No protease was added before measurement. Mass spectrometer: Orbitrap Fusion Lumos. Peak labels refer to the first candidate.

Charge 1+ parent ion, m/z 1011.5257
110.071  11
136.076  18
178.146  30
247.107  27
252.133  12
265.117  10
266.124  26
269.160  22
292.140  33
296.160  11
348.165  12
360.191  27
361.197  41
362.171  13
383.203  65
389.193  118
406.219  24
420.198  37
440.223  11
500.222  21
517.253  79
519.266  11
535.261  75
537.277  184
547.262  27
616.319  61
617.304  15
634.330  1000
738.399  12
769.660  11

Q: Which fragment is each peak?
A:
383.203,y3 +HQV
440.223,y4 +G
537.277,y5 +P
634.330,y6 +P
265.117,b2 +YT
617.304,y6-NH3
252.133,internal-PPG
266.124,internal-HQ
292.140,internal-PGH
389.193,internal-PPGH
420.198,internal-PGHQ
517.253,internal-PPGHQ
110.071,Imm-H
136.076,Imm-Y

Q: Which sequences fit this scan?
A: YTIPPGHQV, 0.99

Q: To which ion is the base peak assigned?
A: mz=634.330; ion=y6; description=the last 6 residues (PPGHQV), charge 1+